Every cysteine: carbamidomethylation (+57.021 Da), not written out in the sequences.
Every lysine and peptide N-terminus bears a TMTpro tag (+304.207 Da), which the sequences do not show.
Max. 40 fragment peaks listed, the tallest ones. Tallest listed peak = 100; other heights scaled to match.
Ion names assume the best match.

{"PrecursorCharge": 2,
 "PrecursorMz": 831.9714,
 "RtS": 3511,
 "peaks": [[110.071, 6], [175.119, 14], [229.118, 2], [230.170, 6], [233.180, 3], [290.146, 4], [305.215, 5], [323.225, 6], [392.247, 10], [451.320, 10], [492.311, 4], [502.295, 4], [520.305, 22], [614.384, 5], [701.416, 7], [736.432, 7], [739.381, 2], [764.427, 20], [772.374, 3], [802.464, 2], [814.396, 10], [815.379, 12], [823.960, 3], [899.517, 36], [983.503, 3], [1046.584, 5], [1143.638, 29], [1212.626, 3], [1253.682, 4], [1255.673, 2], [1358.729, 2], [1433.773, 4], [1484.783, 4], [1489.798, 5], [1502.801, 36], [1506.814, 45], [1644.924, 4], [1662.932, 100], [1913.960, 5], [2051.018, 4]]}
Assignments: 451.320 [y1 +K], 614.384 [y2 +Y], 701.416 [y3 +S], 802.464 [y4 +T], 899.517 [y5 +P], 1046.584 [y6 +F], 1143.638 [y7 +P], 392.247 [b1 +S], 520.305 [b2 +Q], 764.427 [b4 +PF], 1212.626 [b8], 1253.682 [y8-H2O], 502.295 [b2-H2O], 492.311 [a2], 736.432 [a4], 1662.932 [precursor], 305.215 [tag ion]
Proposed sequence: SQPFPTSYK (confidence 99%)
PTMs: only the fixed ones
Chemical formula: C65[13C]14H121N13[15N]4O21
Error: +0.5 ppm
Bonds covered: 8 of 8
Source protein: Galactocerebrosidase (Galc, G3V6H1)
Position in protein: 483-491
Neutral mass: 1661.928 Da
Stretches of unproven order: none

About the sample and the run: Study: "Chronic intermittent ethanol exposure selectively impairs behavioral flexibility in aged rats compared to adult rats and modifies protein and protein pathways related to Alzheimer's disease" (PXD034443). The biological source of the sample is Rattus norvegicus. Digestion protease: trypsin. Data were collected on Q Exactive HF.